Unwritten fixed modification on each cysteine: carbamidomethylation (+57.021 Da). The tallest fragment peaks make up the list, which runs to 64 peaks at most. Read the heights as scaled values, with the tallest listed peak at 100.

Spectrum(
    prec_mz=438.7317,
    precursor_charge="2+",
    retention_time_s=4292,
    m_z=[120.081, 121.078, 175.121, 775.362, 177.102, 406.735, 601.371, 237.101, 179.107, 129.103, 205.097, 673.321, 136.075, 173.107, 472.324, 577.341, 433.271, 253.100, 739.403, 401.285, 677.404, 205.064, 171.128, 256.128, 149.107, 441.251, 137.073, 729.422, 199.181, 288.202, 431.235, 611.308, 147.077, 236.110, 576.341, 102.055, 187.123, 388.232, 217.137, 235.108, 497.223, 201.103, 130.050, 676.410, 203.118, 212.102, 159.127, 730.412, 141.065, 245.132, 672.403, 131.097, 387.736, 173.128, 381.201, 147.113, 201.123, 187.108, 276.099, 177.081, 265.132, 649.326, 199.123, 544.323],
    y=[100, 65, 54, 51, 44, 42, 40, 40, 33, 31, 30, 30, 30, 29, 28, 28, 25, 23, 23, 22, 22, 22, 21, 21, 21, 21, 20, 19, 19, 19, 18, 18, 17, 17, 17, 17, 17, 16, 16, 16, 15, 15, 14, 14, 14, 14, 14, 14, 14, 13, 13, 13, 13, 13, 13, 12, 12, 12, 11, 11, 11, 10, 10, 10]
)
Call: M(ox)GAEALLR (prob. 0.90)
Chemical formula: C36H65N11O12S
Theoretical neutral mass: 875.4535 Da
Intensity explained: 22%
Bond coverage: 7 of 7
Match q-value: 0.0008
Ion assignments:
y1: 175.121
precursor-CH4SO++: 406.735
y5: 601.371
y4: 472.324
y3: 401.285
b2: 205.064
y7: 729.422
y2: 288.202
imm(E): 102.055
b3-CH4SO: 212.102
b2-CH4SO: 141.065
y6: 672.403
b3: 276.099

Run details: Species of origin: Physcomitrium patens. The protein sample was treated with trypsin for digestion. Acquisition details: instrument Q Exactive, fragmentation HCD.